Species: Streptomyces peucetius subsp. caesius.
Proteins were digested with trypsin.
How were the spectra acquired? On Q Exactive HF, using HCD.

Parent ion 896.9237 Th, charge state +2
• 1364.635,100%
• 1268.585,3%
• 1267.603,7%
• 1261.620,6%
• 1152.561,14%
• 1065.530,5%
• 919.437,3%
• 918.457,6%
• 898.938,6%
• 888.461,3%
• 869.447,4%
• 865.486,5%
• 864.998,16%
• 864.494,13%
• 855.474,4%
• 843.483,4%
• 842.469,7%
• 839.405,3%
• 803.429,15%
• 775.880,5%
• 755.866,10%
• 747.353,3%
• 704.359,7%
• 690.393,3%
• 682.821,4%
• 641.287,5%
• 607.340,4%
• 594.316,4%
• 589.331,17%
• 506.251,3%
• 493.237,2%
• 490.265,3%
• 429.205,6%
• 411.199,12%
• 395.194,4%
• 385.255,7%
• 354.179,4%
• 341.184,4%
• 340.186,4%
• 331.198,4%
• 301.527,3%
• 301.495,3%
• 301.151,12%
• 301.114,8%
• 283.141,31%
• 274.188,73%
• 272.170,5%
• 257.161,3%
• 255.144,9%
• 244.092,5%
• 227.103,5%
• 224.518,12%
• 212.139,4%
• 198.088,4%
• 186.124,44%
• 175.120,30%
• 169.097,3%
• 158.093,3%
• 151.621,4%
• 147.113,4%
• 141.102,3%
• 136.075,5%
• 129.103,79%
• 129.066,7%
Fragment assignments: 1364.635 (y12), 274.188 (y2), 186.124 (int(GK)), 175.120 (y1), 589.331 (y5), 803.429 (y7), 1152.561 (y10), 301.151 (int(DGK)), 411.199 (b5-18), 301.114 (b4), 129.066 (b2), 1267.603 (y11), 704.359 (y6), 429.205 (b5), 918.457 (y8), 244.092 (b3), 641.287 (b7), 1065.530 (y9), 682.821 (y12(2+)), 341.184 (int(KPD)), 158.093 (y1-17), 490.265 (y4), 257.161 (y2-17)
Ranked matches:
- GADGKPDSFDVDVTDVR, probability 99%
Elemental formula: C75H117N21O30
Monoisotopic mass: 1791.8275 Da
Error: +3.0 ppm
Explained intensity: 56%
Bonds covered: 14 of 16
Measured neutral mass: 1791.833 Da
Order not fixed by the main ion series: G1-A2, T14-D15